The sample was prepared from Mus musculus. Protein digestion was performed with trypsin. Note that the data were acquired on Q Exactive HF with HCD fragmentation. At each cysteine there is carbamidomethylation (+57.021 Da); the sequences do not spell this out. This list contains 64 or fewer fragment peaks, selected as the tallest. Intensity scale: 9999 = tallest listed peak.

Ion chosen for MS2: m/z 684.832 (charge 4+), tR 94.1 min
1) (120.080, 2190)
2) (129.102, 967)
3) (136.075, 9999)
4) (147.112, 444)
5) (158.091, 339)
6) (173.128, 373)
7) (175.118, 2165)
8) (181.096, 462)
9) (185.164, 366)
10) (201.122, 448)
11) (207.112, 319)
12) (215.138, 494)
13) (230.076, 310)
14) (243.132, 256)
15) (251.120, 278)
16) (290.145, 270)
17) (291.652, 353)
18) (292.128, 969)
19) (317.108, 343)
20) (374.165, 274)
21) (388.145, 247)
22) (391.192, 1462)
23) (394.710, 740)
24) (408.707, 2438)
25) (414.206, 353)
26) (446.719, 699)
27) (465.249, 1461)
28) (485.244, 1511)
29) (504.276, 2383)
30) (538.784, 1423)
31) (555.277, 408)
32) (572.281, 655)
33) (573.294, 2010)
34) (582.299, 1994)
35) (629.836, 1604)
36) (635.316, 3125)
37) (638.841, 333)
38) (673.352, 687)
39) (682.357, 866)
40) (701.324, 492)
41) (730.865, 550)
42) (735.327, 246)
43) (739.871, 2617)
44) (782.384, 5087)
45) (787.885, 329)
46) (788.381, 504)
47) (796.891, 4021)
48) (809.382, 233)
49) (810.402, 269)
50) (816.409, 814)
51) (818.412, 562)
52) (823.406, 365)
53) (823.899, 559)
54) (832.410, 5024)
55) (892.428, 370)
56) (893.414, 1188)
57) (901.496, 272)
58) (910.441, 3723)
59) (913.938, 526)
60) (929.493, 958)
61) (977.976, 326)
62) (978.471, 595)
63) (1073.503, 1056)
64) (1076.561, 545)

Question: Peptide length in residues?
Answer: A total of 23 residues.

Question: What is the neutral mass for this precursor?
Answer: Neutral mass = 4 × (m/z − 1.00728) = 2735.299 Da.

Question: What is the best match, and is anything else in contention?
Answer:
  RQEAPPHIFSISDNAYQFMLTDR | very strong

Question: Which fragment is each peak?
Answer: 175.118 -> y1; 290.145 -> y2; 391.192 -> y3; 504.276 -> y4; 635.316 -> y5; 782.384 -> y6; 910.441 -> y7; 1073.503 -> y8; 414.206 -> b3; 485.244 -> b4; 582.299 -> b5; 291.652 -> b5^2; 816.409 -> b7; 408.707 -> b7^2; 929.493 -> b8; 465.249 -> b8^2; 1076.561 -> b9; 538.784 -> b9^2; 638.841 -> b11^2; 682.357 -> b12^2; 739.871 -> b13^2; 796.891 -> b14^2; 832.410 -> b15^2; 555.277 -> b15^3; 913.938 -> b16^2; 977.976 -> b17^2; 158.091 -> y1-17; 374.165 -> y3-17; 892.428 -> y7-18; 893.414 -> y7-17; 446.719 -> y7-18^2; 573.294 -> b10-18^2; 629.836 -> b11-18^2; 673.352 -> b12-18^2; 730.865 -> b13-18^2; 787.885 -> b14-18^2; 788.381 -> b14-17^2; 823.406 -> b15-18^2; 823.899 -> b15-17^2; 901.496 -> a8; 173.128 -> internal SI-28; 201.122 -> internal SI; 215.138 -> internal LT; 230.076 -> internal DN; 292.128 -> internal YQ; 317.108 -> internal SDN; 388.145 -> internal SDNA; 120.080 -> imm F; 136.075 -> imm Y; 978.471 -> b17^2 13C

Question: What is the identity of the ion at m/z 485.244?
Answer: m/z 485.244 is b4: the first 4 residues (RQEA), charge 1+.

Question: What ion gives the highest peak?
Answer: m/z 136.075 is identified as imm Y, representing the immonium ion of tyrosine.

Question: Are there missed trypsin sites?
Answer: 1, after R1.